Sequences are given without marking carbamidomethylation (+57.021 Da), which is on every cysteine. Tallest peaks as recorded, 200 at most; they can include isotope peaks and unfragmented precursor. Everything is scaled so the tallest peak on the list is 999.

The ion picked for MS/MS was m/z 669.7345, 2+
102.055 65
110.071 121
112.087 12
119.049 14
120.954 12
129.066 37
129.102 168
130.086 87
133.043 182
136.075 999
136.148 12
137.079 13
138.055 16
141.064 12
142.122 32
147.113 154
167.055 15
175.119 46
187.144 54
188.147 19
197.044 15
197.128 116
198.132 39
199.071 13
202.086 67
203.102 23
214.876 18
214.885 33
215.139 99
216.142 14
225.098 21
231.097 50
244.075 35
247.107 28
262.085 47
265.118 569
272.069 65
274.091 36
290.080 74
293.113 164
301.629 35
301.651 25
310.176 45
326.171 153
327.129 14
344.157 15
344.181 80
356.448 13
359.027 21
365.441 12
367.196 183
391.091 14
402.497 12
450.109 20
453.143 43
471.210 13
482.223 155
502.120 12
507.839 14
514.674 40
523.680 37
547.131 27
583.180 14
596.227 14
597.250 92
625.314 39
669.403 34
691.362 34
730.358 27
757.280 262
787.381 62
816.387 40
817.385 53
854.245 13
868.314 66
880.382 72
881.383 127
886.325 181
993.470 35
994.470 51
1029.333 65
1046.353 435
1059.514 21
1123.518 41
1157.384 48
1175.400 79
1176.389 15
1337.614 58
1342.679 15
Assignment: YECECDN(deam)GYK [high]
Formula: C54H75N13O23S2
Theoretical neutral mass: 1337.4540 Da
Error: +0.3 ppm
Explained intensity: 66%
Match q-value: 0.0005
Protein: Vitamin K-dependent protein S (pros1.L, A0A8J0UCB6)
Location: 270-279
Protein's organism: Xenopus laevis
Measured neutral mass: 1337.454 Da
Marked peaks:
102.06,E immonium
129.10,y1-18
130.09,y1-17
133.04,C(cam) immonium
136.08,Y immonium
137.08,Y immonium isotope
147.11,y1
262.09,int EC-28
265.12,a2
272.07,int EC-18
290.08,int EC
293.11,b2
310.18,y2
367.20,y3
391.09,int CDN(deam)
450.11,int CEC
453.14,b3
482.22,y4
514.67,y8-18(2+)
523.68,y8(2+)
597.25,y5
757.28,y6
868.31,y7-18
886.33,y7
1029.33,y8-17
1046.35,y8
1157.38,y9-18
1175.40,y9

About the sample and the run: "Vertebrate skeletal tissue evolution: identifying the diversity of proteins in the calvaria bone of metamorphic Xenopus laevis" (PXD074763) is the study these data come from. The sample was sourced from Xenopus laevis. Conditions of this sample: material: calvaria bone (frontoparietal); time: stage NF60 (metamorphic tadpole). enzyme=trypsin. Acquisition instrument: Q Exactive HF-X. These are deconvoluted peaks, so an ion of higher charge, the precursor included, can appear at its 1+ m/z.